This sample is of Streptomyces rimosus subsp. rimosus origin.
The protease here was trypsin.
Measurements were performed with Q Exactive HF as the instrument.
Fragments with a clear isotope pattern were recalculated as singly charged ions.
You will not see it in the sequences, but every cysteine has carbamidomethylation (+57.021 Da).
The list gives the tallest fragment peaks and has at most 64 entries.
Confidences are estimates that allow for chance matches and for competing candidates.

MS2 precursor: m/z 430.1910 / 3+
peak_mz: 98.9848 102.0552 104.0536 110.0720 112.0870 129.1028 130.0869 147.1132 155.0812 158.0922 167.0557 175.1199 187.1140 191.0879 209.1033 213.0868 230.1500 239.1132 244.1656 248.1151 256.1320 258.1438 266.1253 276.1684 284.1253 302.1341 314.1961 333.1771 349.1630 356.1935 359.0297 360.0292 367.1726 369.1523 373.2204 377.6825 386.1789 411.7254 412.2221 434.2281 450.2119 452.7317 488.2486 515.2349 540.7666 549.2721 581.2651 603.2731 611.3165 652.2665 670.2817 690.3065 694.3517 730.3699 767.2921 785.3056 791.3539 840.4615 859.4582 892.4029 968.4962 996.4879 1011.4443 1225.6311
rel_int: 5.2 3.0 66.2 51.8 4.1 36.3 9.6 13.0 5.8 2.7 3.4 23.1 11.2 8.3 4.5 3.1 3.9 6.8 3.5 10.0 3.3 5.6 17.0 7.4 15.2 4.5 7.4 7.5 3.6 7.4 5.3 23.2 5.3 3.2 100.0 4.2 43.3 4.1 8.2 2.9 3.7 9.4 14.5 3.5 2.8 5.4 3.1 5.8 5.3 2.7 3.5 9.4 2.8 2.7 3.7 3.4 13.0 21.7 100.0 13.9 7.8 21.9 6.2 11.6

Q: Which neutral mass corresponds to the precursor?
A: Mass (neutral) 1287.551 Da, computed as (m/z − 1.00728) × 3.

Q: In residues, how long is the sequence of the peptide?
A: It has 12 residues.

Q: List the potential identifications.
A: MGAHTTSDDPTR (0.99)

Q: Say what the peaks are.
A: M immonium = 104.0536; H immonium = 110.0720; R-NH3 immonium = 112.0870; y1-NH3 = 158.0922; y1 = 175.1199; y3^2+ = 187.1140; int(AH) = 209.1033; int(DP) = 213.0868; int(HT) = 239.1132; int(GAH) = 266.1253; y2 = 276.1684; y3-NH3 = 356.1935; int(GAHT) = 367.1726; y3 = 373.2204; y4 = 488.2486; y9^2+ = 515.2349; y5 = 603.2731; y6 = 690.3065; y7 = 791.3539; y8 = 892.4029; y9-H2O = 1011.4443

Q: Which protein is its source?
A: 3-methyl-2-oxobutanoate dehydrogenase subunit alpha (bkdA2, A0ABY3Z2U2), residues 290 to 301.

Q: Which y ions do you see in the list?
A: y1, y2, y3, y4, y5, y6, y7, y8 and y9.

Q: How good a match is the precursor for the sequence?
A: The theoretical m/z is 430.1911, which gives an error of -0.1 ppm.

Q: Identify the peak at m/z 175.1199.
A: Identity of m/z 175.1199: y1 - the last residue (R), charge 1+.